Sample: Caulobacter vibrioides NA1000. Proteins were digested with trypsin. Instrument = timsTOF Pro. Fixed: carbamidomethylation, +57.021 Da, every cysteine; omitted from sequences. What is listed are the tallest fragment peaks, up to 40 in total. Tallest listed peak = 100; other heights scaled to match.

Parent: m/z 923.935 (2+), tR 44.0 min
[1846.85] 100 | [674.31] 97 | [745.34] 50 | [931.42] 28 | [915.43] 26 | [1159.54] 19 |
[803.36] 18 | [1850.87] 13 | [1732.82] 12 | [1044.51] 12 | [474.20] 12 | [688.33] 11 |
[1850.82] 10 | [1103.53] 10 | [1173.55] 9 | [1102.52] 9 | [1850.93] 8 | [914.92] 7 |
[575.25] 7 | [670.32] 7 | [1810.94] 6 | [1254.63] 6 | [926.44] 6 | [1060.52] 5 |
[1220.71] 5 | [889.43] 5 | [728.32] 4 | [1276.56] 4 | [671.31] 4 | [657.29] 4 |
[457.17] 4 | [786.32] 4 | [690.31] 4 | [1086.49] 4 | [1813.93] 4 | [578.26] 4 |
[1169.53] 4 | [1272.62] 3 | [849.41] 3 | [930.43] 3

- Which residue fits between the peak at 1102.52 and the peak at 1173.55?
  Gap 71.03: alanine (A), residue mass 71.04.

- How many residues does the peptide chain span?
  It contains 16 residues.

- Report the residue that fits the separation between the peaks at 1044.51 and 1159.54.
  Between the peaks lies a gap of 115.03, matching aspartate (D), for which the residue mass is 115.03.

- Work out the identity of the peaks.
  674.31: y6; 745.34: y7; 931.42: y8; 1044.51: y9; 1159.54: y10; 1272.62: y11; 1732.82: y15; 474.20: b4; 575.25: b5; 688.33: b6; 803.36: b7; 1102.52: b9; 1173.55: b10; 657.29: y6-NH3; 728.32: y7-NH3; 1254.63: y11-H2O; 457.17: b4-NH3; 670.32: b6-H2O; 671.31: b6-NH3; 786.32: b7-NH3; 914.92: parent-H2O++; 915.43: parent-NH3++; 1846.85: parent; 1103.53: b9 isotope

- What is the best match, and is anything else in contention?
  NPDFTLDLWAPGDETR (almost certain)

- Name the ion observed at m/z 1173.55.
  The peak at m/z 1173.55 is assigned to b10, which represents the first 10 residues (NPDFTLDLWA), charge 1+.

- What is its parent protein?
  Uncharacterized protein (CCNA_02091, A0A0H3C8X9), residues 132 to 147.

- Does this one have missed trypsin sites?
  No site was missed.